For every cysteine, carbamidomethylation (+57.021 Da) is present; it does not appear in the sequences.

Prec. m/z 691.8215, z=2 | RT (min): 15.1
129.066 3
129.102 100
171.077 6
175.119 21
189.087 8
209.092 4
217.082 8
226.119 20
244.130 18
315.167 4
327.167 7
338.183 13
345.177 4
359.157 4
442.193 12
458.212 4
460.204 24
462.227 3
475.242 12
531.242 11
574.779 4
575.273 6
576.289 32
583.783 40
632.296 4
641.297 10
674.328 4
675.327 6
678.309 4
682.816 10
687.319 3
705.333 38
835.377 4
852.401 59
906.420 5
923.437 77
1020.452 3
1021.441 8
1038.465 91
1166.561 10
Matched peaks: 175.119 y1 | 338.183 y2 | 475.242 y3 | 576.289 y4 | 705.333 y5 | 852.401 y6 | 923.437 y7 | 462.227 y7++ | 1038.465 y8 | 1166.561 y9 | 583.783 y9++ | 641.297 y10++ | 217.082 b2 | 345.177 b3 | 460.204 b4 | 531.242 b5 | 678.309 b6 | 458.212 y3-NH3 | 687.319 y5-H2O | 835.377 y6-NH3 | 906.420 y7-NH3 | 1020.452 y8-H2O | 1021.441 y8-NH3 | 574.779 y9-H2O++ | 575.273 y9-NH3++ | 632.296 y10-H2O++ | 327.167 b3-H2O | 442.193 b4-H2O | 189.087 a2 | 682.816 prec-H2O++ | 244.130 internal DK | 315.167 internal KDA | 359.157 internal DKD
Sequences that fit:
1) TDKDAFETHYR (0.99)
Molecular formula: C60H87N17O21 | Calculated monoisotopic mass: 1381.6262 Da | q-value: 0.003 | Source protein: Cell division control protein 53 (CDC53, Q12018)

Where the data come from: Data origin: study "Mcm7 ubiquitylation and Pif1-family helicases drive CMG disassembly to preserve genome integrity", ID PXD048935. The sample under study is from Saccharomyces cerevisiae. Sample conditions: strain: W303 background; material: cell extract immunoprecipitate; time: mid S-phase; extract: IgG immunoprecipitation, gel lane cut into 40 slices. Protease for the digest: trypsin. The instrument used was Orbitrap Exploris 480.